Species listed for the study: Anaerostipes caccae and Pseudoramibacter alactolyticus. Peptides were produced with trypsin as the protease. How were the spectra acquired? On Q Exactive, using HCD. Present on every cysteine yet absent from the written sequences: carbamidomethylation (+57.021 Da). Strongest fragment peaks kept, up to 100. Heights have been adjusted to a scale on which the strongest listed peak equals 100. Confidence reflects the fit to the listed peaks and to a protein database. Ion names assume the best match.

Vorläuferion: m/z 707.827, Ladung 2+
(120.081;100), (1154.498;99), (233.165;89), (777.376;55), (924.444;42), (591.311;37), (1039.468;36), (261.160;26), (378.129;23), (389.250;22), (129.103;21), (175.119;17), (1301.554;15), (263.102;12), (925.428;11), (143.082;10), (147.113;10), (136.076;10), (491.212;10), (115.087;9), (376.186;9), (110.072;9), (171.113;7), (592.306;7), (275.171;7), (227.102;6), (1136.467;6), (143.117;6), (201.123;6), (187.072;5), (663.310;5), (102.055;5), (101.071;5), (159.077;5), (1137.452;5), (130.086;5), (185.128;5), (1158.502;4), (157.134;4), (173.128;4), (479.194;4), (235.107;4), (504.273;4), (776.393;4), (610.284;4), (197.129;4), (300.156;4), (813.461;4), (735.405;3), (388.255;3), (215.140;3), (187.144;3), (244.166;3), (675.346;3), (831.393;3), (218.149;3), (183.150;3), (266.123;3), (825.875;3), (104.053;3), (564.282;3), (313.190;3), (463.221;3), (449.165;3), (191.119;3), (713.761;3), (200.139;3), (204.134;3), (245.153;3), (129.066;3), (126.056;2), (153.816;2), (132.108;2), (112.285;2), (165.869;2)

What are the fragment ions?
y1 175.119; y3 389.250; y4 504.273; y5 591.311; y7 777.376; y8 924.444; y9 1039.468; y10 1154.498; y11 1301.554; b2 261.160; b3 376.186; b4 491.212; y10-NH3 1137.452; a2 233.165; a4 463.221; int AD-CO 159.077; int AD 187.072; int TL-CO 187.144; int TL-H2O 197.129; int TL 215.140; int FD-CO 235.107; int FD 263.102; int FDD 378.129; int DDFA 449.165; F immonium 120.081

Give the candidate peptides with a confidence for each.
LFDDFADSDTLR 99%

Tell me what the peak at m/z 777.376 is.
Assignment for m/z 777.376: y7, i.e. the last 7 residues (ADSDTLR), charge 1+.

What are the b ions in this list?
b2, b3 and b4.

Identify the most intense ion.
Peak m/z 120.081 -> F immonium: the immonium ion of phenylalanine.

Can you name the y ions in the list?
y1, y3, y4, y5, y7, y8, y9, y10 and y11.